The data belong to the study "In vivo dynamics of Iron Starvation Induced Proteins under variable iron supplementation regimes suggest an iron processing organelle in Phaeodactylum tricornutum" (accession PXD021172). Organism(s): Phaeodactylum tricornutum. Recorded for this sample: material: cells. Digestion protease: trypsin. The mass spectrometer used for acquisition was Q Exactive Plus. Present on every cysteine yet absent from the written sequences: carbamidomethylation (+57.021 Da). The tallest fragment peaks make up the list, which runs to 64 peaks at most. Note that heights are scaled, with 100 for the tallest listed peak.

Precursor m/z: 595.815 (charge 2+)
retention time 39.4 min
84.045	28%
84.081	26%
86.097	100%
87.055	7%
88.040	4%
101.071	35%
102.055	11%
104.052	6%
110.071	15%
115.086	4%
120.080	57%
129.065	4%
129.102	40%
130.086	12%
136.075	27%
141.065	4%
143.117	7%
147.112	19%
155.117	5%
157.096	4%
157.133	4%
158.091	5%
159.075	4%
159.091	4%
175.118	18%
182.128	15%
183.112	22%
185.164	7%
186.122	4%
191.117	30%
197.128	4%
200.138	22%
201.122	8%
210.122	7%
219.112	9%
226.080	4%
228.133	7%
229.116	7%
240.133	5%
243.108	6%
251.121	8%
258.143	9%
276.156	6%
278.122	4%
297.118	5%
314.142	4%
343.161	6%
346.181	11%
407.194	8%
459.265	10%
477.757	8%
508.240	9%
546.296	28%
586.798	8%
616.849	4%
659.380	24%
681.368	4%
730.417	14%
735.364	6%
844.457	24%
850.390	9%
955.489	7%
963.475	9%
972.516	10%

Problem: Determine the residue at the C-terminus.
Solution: Arginine, R.

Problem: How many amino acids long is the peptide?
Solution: Its length is 11 residues.

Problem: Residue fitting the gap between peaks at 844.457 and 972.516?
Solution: For a gap of 128.059, the match is glutamine (Q), with residue mass 128.059.

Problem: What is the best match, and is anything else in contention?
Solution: AFQNALSLGNR
Match confidence: firm, 99%
Alternatives: none

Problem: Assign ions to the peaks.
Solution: 175.118 = y1, 346.181 = y3, 459.265 = y4, 546.296 = y5, 659.380 = y6, 730.417 = y7, 844.457 = y8, 972.516 = y9, 219.112 = b2, 158.091 = y1-NH3, 955.489 = y9-NH3, 477.757 = y9-H2O^2+, 191.117 = a2, 183.112 = int LS-H2O, 201.122 = int LS, 240.133 = int SLG-H2O, 243.108 = int QN, 258.143 = int SLG, 314.142 = int QNA, 84.045 = Imm-Q-NH3, 86.097 = Imm-L/I, 87.055 = Imm-N, 101.071 = Imm-Q, 120.080 = Imm-F

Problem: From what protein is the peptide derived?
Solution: ethanolamine-phosphate cytidylyltransferase (PHATRDRAFT_44584, B7FUK6), residues 406 to 416.

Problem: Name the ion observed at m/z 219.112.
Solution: m/z 219.112 is b2: the first 2 residues (AF), charge 1+.